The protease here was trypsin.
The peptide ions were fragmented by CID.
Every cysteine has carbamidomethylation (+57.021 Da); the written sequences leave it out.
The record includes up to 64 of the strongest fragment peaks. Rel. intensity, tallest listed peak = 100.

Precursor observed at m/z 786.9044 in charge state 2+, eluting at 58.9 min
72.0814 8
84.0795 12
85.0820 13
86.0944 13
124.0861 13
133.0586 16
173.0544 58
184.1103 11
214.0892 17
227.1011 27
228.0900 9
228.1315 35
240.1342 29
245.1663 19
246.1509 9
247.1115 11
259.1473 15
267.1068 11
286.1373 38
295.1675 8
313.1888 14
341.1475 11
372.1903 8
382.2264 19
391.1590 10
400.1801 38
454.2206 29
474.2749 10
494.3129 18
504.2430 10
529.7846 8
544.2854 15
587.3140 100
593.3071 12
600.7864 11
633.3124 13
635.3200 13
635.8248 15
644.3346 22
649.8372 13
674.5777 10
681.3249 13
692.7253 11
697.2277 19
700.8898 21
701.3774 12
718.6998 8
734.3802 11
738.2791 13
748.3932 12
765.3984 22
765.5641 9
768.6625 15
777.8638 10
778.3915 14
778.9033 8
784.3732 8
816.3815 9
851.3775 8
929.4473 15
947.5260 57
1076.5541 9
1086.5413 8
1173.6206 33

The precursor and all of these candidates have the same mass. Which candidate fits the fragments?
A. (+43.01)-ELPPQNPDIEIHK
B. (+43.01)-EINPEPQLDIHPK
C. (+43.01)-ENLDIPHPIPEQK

The answer is B, (+43.01)-EINPEPQLDIHPK. How many b and y ions match? 4 for A, 11 for B and 5 for C.

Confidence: 0.90
Marked peaks: 84.0795 immonium K-NH3, 86.0944 immonium L/I, 173.0544 b1, 227.1011 int PE, 228.1315 int IN, 286.1373 b2, 372.1903 a3, 400.1801 b3, 474.2749 y8(2+), 494.3129 y4, 529.7846 y9-H2O(2+), 587.3140 y10(2+), 635.3200 y11-H2O(2+), 635.8248 y11-NH3(2+), 644.3346 y11(2+), 778.3915 precursor-NH3(2+), 851.3775 b7, 947.5260 y8, 1076.5541 y9, 1173.6206 y10